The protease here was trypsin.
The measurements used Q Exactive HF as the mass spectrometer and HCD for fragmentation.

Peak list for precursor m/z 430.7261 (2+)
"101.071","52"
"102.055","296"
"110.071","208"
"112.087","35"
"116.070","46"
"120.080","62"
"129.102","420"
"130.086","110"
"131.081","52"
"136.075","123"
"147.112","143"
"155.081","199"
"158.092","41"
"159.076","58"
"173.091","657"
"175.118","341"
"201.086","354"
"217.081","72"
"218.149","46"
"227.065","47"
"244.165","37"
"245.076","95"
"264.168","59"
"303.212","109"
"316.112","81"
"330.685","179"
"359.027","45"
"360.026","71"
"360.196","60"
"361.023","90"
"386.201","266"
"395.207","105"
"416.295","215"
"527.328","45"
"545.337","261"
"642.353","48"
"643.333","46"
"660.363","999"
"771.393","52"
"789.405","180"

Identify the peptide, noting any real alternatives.
AEDELKR - high, 99%

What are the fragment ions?
102.055 E immonium, 112.087 R-NH3 immonium, 158.092 y1-NH3+, 173.091 a2+, 175.118 y1+, 201.086 b2+, 217.081 internal ED-CO, 227.065 internal ED-H2O, 245.076 internal ED, 264.168 y4-H2O++, 303.212 y2+, 316.112 b3+, 330.685 y5++, 386.201 y6-H2O++, 395.207 y6++, 416.295 y3+, 527.328 y4-H2O+, 545.337 y4+, 642.353 y5-H2O+, 643.333 y5-NH3+, 660.363 y5+, 771.393 y6-H2O+, 789.405 y6+

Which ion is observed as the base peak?
The peak at m/z 660.363 is the ion y5+, which here means the last 5 residues (DELKR), charge 1+.

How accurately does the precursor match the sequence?
Expected m/z 430.7272; deviation -2.7 ppm.

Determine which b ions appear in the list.
b2 and b3.

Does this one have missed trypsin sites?
1, located after K6.